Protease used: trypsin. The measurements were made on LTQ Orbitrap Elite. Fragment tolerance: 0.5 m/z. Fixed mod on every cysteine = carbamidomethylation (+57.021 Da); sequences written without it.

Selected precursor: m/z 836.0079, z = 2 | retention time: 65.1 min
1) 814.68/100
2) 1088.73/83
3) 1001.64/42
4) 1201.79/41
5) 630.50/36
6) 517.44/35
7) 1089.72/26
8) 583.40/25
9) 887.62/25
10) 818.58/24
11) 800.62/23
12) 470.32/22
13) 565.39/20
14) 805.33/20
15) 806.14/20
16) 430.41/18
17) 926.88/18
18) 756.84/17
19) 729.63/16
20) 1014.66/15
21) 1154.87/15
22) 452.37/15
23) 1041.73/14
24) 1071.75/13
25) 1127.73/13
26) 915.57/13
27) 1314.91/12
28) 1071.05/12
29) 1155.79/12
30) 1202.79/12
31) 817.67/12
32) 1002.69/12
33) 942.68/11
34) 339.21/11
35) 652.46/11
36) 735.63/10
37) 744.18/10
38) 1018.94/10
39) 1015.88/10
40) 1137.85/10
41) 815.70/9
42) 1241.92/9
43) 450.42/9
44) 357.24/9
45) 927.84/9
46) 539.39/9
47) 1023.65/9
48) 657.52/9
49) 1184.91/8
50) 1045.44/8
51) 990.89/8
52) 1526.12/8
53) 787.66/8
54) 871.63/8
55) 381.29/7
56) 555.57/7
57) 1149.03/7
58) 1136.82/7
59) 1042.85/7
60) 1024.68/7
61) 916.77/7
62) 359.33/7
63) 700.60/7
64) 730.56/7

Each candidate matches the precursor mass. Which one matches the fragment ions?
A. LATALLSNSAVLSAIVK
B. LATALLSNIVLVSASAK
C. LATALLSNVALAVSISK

Answer: A

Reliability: 99%
Interpreted peaks: y3 at 359.33, y4 at 430.41, y5 at 517.44, y6 at 630.50, y7 at 729.63, y8 at 800.62, y9 at 887.62, y10 at 1001.64, y11 at 1088.73, y12 at 1201.79, y13 at 1314.91, y15^2 at 744.18, b4 at 357.24, b5 at 470.32, b6 at 583.40, b9 at 871.63, b10 at 942.68, b11 at 1041.73, b12 at 1154.87, b13 at 1241.92, b4-H2O at 339.21, b5-H2O at 452.37, b6-H2O at 565.39, b7-H2O at 652.46, b11-H2O at 1023.65, b12-H2O at 1136.82, a6 at 555.57, y7 iso1 at 730.56, y10 iso1 at 1002.69, b11 iso1 at 1042.85, y11 iso1 at 1089.72, b12 iso1 at 1155.79, y12 iso1 at 1202.79